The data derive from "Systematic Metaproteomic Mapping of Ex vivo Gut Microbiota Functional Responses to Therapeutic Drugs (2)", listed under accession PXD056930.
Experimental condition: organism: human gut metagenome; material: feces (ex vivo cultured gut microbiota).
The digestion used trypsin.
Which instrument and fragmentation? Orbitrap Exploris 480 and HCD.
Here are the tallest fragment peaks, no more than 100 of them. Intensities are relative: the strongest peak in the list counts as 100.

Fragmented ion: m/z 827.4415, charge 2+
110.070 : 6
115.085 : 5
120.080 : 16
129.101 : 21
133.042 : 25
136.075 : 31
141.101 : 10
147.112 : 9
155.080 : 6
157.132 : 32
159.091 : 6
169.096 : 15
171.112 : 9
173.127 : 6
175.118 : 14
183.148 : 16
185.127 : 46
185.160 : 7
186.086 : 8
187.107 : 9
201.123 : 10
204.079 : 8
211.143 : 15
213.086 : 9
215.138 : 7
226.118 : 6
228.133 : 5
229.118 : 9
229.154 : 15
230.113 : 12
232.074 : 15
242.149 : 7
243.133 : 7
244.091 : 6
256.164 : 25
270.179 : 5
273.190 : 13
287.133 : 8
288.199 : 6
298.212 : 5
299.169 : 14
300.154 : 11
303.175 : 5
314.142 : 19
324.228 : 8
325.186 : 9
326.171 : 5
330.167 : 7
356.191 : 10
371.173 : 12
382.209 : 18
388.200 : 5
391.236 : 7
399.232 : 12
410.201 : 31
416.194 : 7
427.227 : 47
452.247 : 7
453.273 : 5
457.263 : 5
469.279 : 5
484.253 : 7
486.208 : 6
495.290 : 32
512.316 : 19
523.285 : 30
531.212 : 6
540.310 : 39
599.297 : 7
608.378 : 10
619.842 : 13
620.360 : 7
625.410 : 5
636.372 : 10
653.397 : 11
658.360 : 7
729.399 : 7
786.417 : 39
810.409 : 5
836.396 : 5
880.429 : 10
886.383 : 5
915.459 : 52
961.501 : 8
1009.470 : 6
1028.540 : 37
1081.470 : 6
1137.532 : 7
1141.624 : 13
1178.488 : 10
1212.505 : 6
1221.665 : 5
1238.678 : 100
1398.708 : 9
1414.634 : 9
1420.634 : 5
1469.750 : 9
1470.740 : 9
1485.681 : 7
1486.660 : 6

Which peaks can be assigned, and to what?
imm. C(cam) (133.042), a2 (157.132), y1 (175.118), b2 (185.127), b3 (256.164), ANL internal (299.169), LEG internal (300.154), y3 (303.175), PLL internal (324.228), NLQ internal (356.191), C(+57.02)PL internal (371.173), a4 (388.200), b4 (416.194), ANLQ internal (427.227), C(+57.02)PLL internal (484.253), y12++ (619.842), y6 (658.360), y7 (729.399), y8 (786.417), y9 (915.459), y10 (1028.540), y11 (1141.624), y12 (1238.678), y13 (1398.708), y14 (1469.750)

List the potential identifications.
AIAC(+57.02)PLLEGANLQGAR
Probability correct: 99%

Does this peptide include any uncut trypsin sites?
There are none.

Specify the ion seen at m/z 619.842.
The annotation at m/z 619.842 is y12++, which stands for the last 12 residues (PLLEGANLQGAR), charge 2+.